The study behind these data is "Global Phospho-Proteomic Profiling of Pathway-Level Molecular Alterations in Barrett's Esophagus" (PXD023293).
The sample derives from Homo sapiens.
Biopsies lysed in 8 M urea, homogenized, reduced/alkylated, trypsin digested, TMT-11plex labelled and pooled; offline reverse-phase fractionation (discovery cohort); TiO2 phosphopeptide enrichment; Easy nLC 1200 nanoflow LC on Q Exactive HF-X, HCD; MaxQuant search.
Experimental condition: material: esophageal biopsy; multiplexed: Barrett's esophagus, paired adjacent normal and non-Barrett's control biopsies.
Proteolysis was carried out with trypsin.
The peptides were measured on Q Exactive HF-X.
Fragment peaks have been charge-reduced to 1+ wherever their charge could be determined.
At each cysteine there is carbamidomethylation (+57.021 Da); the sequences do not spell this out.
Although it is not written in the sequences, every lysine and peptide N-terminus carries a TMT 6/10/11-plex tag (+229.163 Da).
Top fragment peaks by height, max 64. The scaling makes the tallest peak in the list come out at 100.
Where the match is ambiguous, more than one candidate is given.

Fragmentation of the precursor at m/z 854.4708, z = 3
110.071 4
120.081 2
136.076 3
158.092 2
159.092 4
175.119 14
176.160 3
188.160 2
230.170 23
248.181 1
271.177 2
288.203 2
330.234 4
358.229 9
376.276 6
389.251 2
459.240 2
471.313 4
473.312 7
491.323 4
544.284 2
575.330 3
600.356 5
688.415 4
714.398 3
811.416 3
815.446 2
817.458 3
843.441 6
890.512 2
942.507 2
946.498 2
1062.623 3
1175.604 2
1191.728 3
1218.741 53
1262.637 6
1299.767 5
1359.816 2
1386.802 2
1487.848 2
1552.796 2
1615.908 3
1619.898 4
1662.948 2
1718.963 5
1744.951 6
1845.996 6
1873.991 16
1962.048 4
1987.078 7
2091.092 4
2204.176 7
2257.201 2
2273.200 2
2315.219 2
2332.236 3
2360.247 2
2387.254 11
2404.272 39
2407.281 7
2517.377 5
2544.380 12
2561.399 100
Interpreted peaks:
2561.399  p
230.170  tag ion
1873.991  b12
175.119  y1
358.229  b1
2204.176  y16
1987.078  b13
1845.996  a12
843.441  b5
1744.951  b11
1262.637  y10
1718.963  y12
1299.767  b7
600.356  b3
330.234  a1
688.415  y5
1619.898  y11
159.092  immonium W
2091.092  y15
471.313  b2
1962.048  y14
817.458  y6
575.330  y4
1615.908  b10
714.398  b4
271.177  y2-NH3
1175.604  y9
158.092  y1-NH3
1386.802  b8
942.507  b6
389.251  y3
1487.848  b9
288.203  y2
815.446  a5
946.498  y7
Proposed peptide: QLENEVKSTQEEIWTLR
Estimated confidence: 0.99
Competing matches: none in contention
PTMs: only the fixed ones | Mass error: +0.1 ppm | Intensity explained: 59% | Backbone bonds with an ion: 16 of 16 | Order not shown by the fragments: none